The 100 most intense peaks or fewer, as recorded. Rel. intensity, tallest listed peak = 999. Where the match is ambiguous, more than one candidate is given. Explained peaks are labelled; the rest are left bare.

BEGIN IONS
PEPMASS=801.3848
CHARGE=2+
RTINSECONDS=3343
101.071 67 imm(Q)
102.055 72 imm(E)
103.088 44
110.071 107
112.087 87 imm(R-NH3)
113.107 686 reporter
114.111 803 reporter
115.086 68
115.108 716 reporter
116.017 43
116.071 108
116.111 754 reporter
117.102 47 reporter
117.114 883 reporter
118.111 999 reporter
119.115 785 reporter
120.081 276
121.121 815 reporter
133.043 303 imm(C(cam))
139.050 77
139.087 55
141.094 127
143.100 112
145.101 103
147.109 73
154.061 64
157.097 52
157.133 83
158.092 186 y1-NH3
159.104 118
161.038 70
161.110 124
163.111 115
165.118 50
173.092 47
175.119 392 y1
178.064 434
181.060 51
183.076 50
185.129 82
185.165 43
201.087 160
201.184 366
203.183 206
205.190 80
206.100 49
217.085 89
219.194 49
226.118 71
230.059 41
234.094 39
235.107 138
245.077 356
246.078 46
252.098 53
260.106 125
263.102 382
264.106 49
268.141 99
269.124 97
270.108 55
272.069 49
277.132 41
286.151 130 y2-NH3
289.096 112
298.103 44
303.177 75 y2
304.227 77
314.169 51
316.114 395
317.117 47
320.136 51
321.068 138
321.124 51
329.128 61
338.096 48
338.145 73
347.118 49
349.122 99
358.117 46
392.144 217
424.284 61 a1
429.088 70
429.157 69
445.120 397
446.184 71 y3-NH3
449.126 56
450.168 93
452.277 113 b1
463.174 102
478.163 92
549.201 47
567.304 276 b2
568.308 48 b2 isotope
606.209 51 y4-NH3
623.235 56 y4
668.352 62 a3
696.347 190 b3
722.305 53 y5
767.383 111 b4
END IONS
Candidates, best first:
#1 (itraq8)-FDEAIVC(cam)C(cam)QR (prob. 99%)
Modifications: an iTRAQ 8-plex tag on the N-terminus, carbamidomethylation on C7 and carbamidomethylation on C8 | Formula: C60[13C]7H108N19[15N]O21S2 | Calculated mass: 1600.7645 Da | Error: -5.9 ppm | Measured neutral mass: 1600.755 Da | Residues whose order the peaks leave open: none

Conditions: The sample is from Rattus rattus. Sample conditions: material: INS-1E insulinoma cells; strain: INS-1E. Digest: trypsin. How were the spectra acquired? On LTQ Orbitrap Velos, using HCD.